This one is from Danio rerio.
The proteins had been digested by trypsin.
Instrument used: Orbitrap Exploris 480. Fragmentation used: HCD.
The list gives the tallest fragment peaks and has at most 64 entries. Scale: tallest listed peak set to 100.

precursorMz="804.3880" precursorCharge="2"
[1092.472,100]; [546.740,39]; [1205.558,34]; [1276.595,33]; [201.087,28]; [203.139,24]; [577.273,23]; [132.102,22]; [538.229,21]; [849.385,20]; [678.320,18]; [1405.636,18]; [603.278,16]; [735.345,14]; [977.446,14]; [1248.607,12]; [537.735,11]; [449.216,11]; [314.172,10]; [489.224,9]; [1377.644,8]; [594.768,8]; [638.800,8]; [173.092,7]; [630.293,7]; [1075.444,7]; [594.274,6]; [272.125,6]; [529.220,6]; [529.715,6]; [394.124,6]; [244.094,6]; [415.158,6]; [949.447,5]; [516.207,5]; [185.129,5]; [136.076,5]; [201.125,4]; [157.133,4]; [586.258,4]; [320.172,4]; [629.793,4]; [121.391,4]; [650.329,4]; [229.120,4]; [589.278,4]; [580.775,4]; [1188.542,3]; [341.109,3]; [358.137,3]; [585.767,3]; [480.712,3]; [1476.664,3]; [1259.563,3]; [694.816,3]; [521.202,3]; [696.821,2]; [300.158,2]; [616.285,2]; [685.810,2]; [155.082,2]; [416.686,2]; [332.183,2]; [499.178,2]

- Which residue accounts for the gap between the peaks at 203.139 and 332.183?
  A gap of 129.044 fits glutamate (E), residue mass 129.043.

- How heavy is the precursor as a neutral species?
  Evaluating 2 × (m/z − 1.00728) gives 1606.761 Da.

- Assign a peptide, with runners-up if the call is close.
  RYEQTGNQDLAEAL
Probability: 99%

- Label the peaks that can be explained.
  y_1 at 132.102, immonium Y at 136.076, internal AE-CO at 173.092, y_2-H2O at 185.129, internal AE at 201.087, internal DL-CO at 201.125, y_2 at 203.139, internal DL at 229.120, internal QD at 244.094, internal AEA at 272.125, internal DLA at 300.158, y_3-H2O at 314.172, b_2 at 320.172, y_3 at 332.183, internal NQD at 358.137, internal GNQD at 415.158, b_7-NH3^2 at 416.686, b_3 at 449.216, b_8-NH3^2 at 480.712, b_8^2 at 489.224, b_9-H2O^2 at 537.735, b_9-NH3^2 at 538.229, b_9^2 at 546.740, b_4 at 577.273, b_10-H2O^2 at 594.274, b_10-NH3^2 at 594.768, b_10^2 at 603.278, b_11-H2O^2 at 629.793, b_11-NH3^2 at 630.293, b_11^2 at 638.800, a_5 at 650.329, b_5 at 678.320, b_12-NH3^2 at 694.816, b_6 at 735.345, b_7 at 849.385, a_8 at 949.447, b_8 at 977.446, b_9-NH3 at 1075.444, b_9 at 1092.472, b_10 at 1205.558, b_11-NH3 at 1259.563, b_11 at 1276.595, a_12 at 1377.644, b_12 at 1405.636, b_13 at 1476.664

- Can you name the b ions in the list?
  b2, b3, b4, b5, b6, b7, b8, b9, b10, b11, b12 and b13.

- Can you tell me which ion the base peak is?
  The peak at m/z 1092.472 belongs to b_9, i.e. the first 9 residues (RYEQTGNQD), charge 1+.